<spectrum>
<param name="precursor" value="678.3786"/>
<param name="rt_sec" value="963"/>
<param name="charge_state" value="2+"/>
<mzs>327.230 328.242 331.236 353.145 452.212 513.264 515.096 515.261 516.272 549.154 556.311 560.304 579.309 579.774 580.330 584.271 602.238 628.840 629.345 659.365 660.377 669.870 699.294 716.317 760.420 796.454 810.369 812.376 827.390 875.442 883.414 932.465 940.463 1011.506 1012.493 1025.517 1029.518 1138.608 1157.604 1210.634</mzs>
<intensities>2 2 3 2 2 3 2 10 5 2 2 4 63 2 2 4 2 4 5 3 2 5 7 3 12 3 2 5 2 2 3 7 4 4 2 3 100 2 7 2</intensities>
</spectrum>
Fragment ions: y3 +IAK at 331.236; y5 +ND at 560.304; y6 +V at 659.365; y7 +T at 760.420; y8 +D at 875.442; y9 +G at 932.465; y10 +P at 1029.518; y10^2 at 515.261; y11 +K at 1157.604; y11^2 at 579.309; y12^2 +V at 628.840; b8 at 796.454; b10 +ND at 1025.517; b10^2 at 513.264; b11 +I at 1138.608; y10-H2O at 1011.506; y10-NH3 at 1012.493; precursor-NH3^2 at 669.870; y12^2 iso1 at 629.345
Interpretation: VVKPGDTVNDIAK
Confidence: 0.99
Close rivals: n/a
Modifications: none
Formula: C59H102N16O20
Explained intensity: 81%
Backbone bonds with an ion: 10 of 12
Protein: Immunoglobulin G-binding protein A (spa, P38507)
Position in protein: 416-428
Observed mass: 1354.743 Da
Termini: one end was not made by the enzyme
Order taken from the database: N9-D10, A12-K13

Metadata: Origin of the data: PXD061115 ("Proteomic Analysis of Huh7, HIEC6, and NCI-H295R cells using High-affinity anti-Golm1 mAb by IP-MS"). The sample originates from Homo sapiens. The proteins had been digested by trypsin. Instrument of acquisition: Bruker Daltonics timsTOF series.